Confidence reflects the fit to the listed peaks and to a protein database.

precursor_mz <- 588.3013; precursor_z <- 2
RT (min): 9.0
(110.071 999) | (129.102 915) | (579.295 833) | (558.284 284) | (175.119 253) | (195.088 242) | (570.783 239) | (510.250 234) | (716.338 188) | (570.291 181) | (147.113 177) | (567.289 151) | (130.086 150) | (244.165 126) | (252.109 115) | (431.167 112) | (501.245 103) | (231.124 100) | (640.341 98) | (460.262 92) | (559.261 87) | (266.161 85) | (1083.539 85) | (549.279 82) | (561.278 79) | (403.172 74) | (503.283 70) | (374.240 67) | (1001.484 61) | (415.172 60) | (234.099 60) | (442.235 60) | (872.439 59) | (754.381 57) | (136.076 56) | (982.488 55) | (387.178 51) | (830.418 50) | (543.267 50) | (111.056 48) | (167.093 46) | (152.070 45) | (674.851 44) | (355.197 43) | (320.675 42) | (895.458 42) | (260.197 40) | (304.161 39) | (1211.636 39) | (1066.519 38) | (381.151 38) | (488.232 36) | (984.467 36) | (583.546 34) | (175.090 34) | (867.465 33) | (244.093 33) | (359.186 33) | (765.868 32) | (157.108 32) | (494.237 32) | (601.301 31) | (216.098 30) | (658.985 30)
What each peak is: y1 +R 175.119; y2 +E 304.161; y3 +R 460.262; b3 +AMR 359.186; b4 +E 488.232; b6 +LD 716.338; b7 +R 872.439; b8 +E 1001.484; b8++ 501.245; y1-H2O 157.108; a2 175.090; p-H2O++ 579.295
ID: AMRELDRER (confidence 98%)
Molecular formula: C46H82N18O16S | Error: +0.3 ppm | Bond coverage: 5 of 8 | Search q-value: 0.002 | Protein match: Charged multivesicular body protein 2a (CHMP2A, O43633) | Protein's organism: Homo sapiens | Measured neutral mass: 1174.588 Da | Order not fixed by the main ion series: A1-R3, L5-D6

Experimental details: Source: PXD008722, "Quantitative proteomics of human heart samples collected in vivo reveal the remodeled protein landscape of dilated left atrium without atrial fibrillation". The sample was taken from Homo sapiens. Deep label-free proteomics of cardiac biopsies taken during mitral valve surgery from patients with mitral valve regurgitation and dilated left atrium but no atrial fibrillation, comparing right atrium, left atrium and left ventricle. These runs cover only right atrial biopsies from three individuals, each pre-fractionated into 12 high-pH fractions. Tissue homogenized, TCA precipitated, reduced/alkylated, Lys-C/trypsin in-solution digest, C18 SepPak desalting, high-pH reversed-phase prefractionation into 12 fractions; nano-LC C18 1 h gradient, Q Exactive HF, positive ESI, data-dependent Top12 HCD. Sample conditions: material: right atrium biopsy; clinical group: mitral valve regurgitation; fraction: 1. Proteins were proteolysed with trypsin. Tandem mass spectra were obtained by HCD.